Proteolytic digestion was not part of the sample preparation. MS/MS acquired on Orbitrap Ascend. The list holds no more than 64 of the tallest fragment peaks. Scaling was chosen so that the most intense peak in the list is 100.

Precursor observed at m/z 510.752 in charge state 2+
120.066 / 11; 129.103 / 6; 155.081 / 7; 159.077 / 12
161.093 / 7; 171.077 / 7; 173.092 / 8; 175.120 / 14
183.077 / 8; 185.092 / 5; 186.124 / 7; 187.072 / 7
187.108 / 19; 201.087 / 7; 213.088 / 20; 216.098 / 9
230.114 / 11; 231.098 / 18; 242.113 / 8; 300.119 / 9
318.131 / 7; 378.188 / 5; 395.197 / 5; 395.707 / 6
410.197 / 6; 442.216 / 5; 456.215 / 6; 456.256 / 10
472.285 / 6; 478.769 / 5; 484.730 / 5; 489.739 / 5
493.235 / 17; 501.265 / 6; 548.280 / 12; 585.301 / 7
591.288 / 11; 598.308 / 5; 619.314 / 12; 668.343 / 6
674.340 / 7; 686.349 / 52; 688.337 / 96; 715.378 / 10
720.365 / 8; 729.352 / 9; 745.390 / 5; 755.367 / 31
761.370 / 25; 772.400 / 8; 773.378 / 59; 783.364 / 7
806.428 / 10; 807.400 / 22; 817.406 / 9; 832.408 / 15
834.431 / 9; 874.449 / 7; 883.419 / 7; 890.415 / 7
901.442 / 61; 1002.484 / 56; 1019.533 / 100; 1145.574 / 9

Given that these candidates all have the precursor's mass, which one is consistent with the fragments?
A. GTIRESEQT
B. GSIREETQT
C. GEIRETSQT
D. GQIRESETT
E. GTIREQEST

Answer: C (GEIRETSQT). Counting the matched b and y ions gives 4 for A, 3 for B, 8 for C, 2 for D and 3 for E.

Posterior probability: 0.99
Fragment annotation: y1 (120.07); a2 (159.08); b2 (187.07); y2-H2O (230.11); y2-NH3 (231.10); y3-NH3 (318.13); b7-H2O^2 (378.19); b8-H2O^2 (442.22); b4 (456.26); b5 (585.30); b6-H2O (668.34); b6 (686.35); a7 (745.39); b7-H2O (755.37); b7 (773.38); y7-NH3 (817.41); y7 (834.43); b8 (901.44)
Further peaks fit a co-eluting peptide: DVSTAGTGASR (2+, m/z 511.25): y1 (175.12); y6 (548.28); y7 (619.31); y8 (720.37); y9 (807.40)